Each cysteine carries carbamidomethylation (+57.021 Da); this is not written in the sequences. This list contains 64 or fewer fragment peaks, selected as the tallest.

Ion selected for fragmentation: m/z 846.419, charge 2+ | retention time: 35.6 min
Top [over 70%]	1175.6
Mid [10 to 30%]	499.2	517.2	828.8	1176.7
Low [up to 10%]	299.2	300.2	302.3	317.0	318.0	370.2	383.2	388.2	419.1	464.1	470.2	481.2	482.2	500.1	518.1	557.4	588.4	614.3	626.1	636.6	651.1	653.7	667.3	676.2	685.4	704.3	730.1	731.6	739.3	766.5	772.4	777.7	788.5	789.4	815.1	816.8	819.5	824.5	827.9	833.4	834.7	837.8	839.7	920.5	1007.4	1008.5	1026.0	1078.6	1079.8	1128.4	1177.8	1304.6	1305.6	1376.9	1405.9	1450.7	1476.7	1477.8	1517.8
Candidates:
1. SQTAEPASSEDTTVIR 99%
Modified residues: none | Share of listed intensity explained: 65% | Observed mass: 1690.823 Da
Labelled peaks:
300.2 b3-NH3
317.0 b3
388.2 b4
499.2 b5-H2O
517.2 b5
518.1 b5 isotope
588.4 y11++
614.3 b6
667.3 b7-H2O
685.4 b7
704.3 y6
772.4 b8
833.4 y7
920.5 y8
1078.6 y10
1079.8 y10 isotope
1175.6 y11
1176.7 y11 isotope
1304.6 y12
1476.7 y14
1477.8 y14 isotope

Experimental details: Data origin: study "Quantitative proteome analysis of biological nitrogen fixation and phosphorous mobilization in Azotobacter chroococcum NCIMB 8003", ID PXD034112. Recorded for this sample: organism: Azotobacter chroococcum; strain: NCIMB 8003; material: cells. The enzyme used for digestion was trypsin. Spectra from Orbitrap Fusion, fragmentation method CID. Fragments were measured at unit resolution, so match them within 0.5 m/z.